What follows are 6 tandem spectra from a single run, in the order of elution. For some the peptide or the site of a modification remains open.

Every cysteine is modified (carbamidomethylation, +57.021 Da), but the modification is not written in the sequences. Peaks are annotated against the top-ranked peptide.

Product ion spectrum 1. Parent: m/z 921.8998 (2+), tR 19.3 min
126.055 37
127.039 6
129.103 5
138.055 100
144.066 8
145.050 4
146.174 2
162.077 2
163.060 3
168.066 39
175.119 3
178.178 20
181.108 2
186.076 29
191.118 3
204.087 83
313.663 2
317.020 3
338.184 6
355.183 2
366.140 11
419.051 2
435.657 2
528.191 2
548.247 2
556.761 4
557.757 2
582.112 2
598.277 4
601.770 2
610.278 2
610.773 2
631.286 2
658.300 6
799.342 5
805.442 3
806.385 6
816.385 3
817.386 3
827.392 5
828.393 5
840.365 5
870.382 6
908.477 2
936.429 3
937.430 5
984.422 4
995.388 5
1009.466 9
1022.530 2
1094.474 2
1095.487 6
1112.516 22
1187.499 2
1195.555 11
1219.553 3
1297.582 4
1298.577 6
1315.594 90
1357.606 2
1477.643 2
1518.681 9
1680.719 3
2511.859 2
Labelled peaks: 175.119 -> y1 | 338.184 -> y2 | 799.342 -> y6 | 870.382 -> y7 | 984.422 -> y8 | 138.055 -> oxonium HexNAc fragment | 144.066 -> oxonium HexNAc fragment | 168.066 -> oxonium HexNAc-2H2O | 186.076 -> oxonium HexNAc-H2O | 204.087 -> oxonium HexNAc | 366.140 -> oxonium HexHexNAc | 528.191 -> oxonium Hex2HexNAc | 556.761 -> Y0^2 | 658.300 -> Y1^2 | 1112.516 -> Y0 | 1315.594 -> Y1 | 1518.681 -> Y2 | 1680.719 -> Y3
Peptide: KN(+730.26)ASNMEYR
Est. probability: 90%
Modifications: an N-glycan of composition HexNAc2Hex2 on N2
Elemental formula: C73H119N17O36S
Precursor error: +6.8 ppm
Explained intensity: 67%

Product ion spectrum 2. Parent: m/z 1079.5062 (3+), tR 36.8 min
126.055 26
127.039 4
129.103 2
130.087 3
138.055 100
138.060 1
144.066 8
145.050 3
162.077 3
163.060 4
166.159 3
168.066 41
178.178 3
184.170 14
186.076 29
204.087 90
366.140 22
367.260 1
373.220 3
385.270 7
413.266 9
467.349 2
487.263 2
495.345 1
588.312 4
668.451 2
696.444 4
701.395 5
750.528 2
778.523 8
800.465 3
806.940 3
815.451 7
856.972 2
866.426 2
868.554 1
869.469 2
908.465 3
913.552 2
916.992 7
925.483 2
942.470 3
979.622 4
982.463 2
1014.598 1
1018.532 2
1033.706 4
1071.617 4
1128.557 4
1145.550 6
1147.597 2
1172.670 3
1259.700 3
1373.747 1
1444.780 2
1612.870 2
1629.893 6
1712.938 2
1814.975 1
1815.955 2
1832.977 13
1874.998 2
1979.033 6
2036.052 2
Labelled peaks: 373.220 -> y3 | 487.263 -> y4 | 588.312 -> y5 | 701.395 -> y6 | 800.465 -> y7 | 913.552 -> y8 | 1014.598 -> y9 | 1071.617 -> y10 | 1172.670 -> y11 | 1259.700 -> y12 | 1373.747 -> y13 | 1444.780 -> y14 | 138.055 -> oxonium HexNAc fragment | 144.066 -> oxonium HexNAc fragment | 168.066 -> oxonium HexNAc-2H2O | 186.076 -> oxonium HexNAc-H2O | 204.087 -> oxonium HexNAc | 366.140 -> oxonium HexHexNAc | 815.451 -> Y0^2 | 916.992 -> Y1^2 | 1018.532 -> Y2^2 | 1629.893 -> Y0 | 1832.977 -> Y1 | 1979.033 -> Y1+Fuc | 2036.052 -> Y2
Peptide: GKANSTGTLVITNPTR, glycosylated (about 1607 Da of glycan, composition uncertain)
Est. probability: 90%

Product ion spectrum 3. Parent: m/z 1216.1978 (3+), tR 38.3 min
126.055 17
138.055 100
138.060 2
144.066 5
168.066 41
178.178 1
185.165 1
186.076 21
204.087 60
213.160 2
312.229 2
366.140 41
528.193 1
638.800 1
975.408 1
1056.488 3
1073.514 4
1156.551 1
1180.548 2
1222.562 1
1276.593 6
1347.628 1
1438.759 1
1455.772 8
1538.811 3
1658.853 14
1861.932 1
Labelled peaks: 1073.514 -> y10 | 213.160 -> b2 | 312.229 -> b3 | 1056.488 -> y10-NH3 | 185.165 -> a2 | 138.055 -> oxonium HexNAc fragment | 144.066 -> oxonium HexNAc fragment | 168.066 -> oxonium HexNAc-2H2O | 186.076 -> oxonium HexNAc-H2O | 204.087 -> oxonium HexNAc | 366.140 -> oxonium HexHexNAc | 528.193 -> oxonium Hex2HexNAc | 1455.772 -> Y0 | 1658.853 -> Y1 | 1861.932 -> Y2
Peptide: VLVAPPSEEAN(+2190.79)TTK
Est. probability: 90%
Modifications: an N-glycan of composition HexNAc6Hex6 on N11
Elemental formula: C147H244N22O83
Precursor error: +4.6 ppm
Explained intensity: 89%
Protein's organism: Mus musculus

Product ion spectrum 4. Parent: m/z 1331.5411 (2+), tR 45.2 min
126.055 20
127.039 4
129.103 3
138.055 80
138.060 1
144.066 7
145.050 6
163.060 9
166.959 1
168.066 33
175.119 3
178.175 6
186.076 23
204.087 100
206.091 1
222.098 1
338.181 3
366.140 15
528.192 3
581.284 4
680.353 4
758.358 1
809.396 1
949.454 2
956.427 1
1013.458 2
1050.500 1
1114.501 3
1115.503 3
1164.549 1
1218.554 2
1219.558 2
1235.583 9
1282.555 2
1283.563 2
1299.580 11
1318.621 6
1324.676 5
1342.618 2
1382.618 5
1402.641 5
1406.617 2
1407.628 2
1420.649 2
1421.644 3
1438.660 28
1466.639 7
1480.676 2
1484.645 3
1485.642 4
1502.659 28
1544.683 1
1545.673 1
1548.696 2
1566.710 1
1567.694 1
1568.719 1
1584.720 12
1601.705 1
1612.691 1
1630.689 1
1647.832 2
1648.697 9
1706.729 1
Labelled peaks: 175.119 -> y1 | 338.181 -> y2 | 581.284 -> y4 | 680.353 -> y5 | 809.396 -> y6 | 956.427 -> y7 | 1013.458 -> y8 | 1114.501 -> y9 | 949.454 -> y8-CH4SO | 1050.500 -> y9-CH4SO | 138.055 -> oxonium HexNAc fragment | 144.066 -> oxonium HexNAc fragment | 168.066 -> oxonium HexNAc-2H2O | 186.076 -> oxonium HexNAc-H2O | 204.087 -> oxonium HexNAc | 366.140 -> oxonium HexHexNAc | 528.192 -> oxonium Hex2HexNAc | 1299.580 -> Y0 | 1502.659 -> Y1 | 1115.503 -> y9+i
Peptide: N(+1362.48)ATGM(+15.99)EVGWYR
Est. probability: 90%
Modifications: an N-glycan of composition HexNAc2Hex5Fuc1 on N1 and oxidation on M5
Elemental formula: C108H168N18O57S
Precursor error: +5.8 ppm
Explained intensity: 64%

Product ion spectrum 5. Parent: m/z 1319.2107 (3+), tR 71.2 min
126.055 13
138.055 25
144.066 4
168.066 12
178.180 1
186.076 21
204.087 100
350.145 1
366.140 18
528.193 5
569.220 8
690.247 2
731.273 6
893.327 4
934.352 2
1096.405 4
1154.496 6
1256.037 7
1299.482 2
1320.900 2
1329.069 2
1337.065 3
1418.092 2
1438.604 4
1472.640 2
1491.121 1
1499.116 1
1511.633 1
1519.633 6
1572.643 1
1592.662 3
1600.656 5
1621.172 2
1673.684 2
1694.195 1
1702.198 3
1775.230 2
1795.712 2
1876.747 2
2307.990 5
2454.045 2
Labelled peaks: none made
Peptide: unidentified

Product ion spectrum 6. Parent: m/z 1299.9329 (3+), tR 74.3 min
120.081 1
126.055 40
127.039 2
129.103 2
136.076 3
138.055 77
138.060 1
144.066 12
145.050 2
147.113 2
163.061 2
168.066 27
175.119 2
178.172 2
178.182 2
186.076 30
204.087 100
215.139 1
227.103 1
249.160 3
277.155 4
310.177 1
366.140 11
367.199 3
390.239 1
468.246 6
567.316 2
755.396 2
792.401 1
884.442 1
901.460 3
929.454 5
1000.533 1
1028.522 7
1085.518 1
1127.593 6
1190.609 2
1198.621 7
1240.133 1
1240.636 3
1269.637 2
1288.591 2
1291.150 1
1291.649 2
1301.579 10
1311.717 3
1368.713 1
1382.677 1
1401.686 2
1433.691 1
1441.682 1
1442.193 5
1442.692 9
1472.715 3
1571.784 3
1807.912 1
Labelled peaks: none made
Peptide: no reliable match

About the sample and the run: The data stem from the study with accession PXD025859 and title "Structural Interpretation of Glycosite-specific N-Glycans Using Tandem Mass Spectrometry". The study develops StrucGP, an algorithm for interpreting site-specific N-glycan structures on intact glycopeptides from tandem mass spectra. Intact glycopeptides from mouse brain, Drosophila cells and a mixture of four standard glycoproteins were analysed, using different combinations of desalting and enrichment columns and exoglycosidase digestions (sialidase, fucosidase, hexosaminidase, galactosidase) to validate the structure assignments. Cleaved with trypsin. Measured on Orbitrap Fusion Lumos (HCD).